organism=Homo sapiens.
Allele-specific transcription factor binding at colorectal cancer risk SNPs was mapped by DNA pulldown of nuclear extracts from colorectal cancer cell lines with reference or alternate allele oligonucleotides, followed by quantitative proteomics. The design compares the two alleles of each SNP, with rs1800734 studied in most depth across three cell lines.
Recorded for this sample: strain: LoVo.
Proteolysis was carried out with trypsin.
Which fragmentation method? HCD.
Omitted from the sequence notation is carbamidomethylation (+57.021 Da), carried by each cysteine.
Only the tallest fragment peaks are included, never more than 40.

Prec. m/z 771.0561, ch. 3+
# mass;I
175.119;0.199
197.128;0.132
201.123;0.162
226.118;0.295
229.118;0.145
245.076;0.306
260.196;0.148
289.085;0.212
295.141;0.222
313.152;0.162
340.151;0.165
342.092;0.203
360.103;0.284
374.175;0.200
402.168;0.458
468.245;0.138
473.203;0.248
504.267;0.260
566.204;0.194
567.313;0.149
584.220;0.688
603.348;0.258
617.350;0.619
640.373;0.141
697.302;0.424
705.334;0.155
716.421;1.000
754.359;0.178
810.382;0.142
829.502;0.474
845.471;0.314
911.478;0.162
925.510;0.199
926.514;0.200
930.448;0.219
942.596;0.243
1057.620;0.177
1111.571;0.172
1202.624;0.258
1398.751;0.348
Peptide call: (+42.01)-MDLAQPSQPVDELELSVLER (good, 90%)
Elemental formula: C99H163N25O36S; Monoisotopic mass: 2310.1413 Da; Explained intensity: 36%; Cleavages seen: 9 of 19; Taxon: Homo sapiens
Matched peaks: 175.119 (y1) | 289.085 (b2) | 295.141 (int QPS-H2O) | 313.152 (int QPS) | 374.175 (a3) | 402.168 (b3) | 473.203 (b4) | 603.348 (y5) | 716.421 (y6) | 845.471 (y7) | 1202.624 (y10) | 1398.751 (y12)